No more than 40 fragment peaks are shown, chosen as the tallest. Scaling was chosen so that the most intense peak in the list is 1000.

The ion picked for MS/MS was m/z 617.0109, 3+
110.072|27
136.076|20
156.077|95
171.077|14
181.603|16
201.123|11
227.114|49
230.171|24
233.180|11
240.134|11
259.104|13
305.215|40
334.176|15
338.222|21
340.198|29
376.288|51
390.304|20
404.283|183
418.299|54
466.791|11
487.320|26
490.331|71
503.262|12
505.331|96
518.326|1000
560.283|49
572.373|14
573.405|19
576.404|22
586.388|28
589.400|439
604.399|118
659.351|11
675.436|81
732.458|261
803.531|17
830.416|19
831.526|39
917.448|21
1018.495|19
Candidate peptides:
1) (tmtpro)-ISVAGVTSGNVGYLAH, probability 99%
PTMs: a TMTpro tag on the N-terminus; Chemical formula: C76[13C]7H134N20[15N]2O25; Theoretical neutral mass: 1848.0066 Da; Explained intensity: 38%; Backbone bonds with an ion: 14 of 15; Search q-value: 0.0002; From protein: Aspartate aminotransferase, mitochondrial (Got2, P05202); Position in protein: 408-423; Species: Mus musculus; Observed mass: 1848.011 Da; Termini: one end was not made by the enzyme; Order not shown by the fragments: G9-N10
Fragment ions: 110.072 -> Imm-H, 136.076 -> Imm-Y, 156.077 -> y1, 227.114 -> y2, 259.104 -> int SGN, 305.215 -> cleaved tag, 334.176 -> int GYL, 340.198 -> y3, 390.304 -> a1, 418.299 -> b1, 487.320 -> b2-H2O, 503.262 -> y4, 505.331 -> b2, 560.283 -> y5, 576.404 -> a3, 586.388 -> b3-H2O, 604.399 -> b3, 659.351 -> y6, 675.436 -> b4, 732.458 -> b5, 803.531 -> a6, 830.416 -> y8, 831.526 -> b6, 917.448 -> y9, 1018.495 -> y10

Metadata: Origin (species): Mus musculus. The sample: multiplex: pooled TMTpro-16plex channels of mixed experimental conditions. Peptides were generated by digestion with trypsin. Peptides were fragmented with HCD and the spectra were recorded on Orbitrap Eclipse.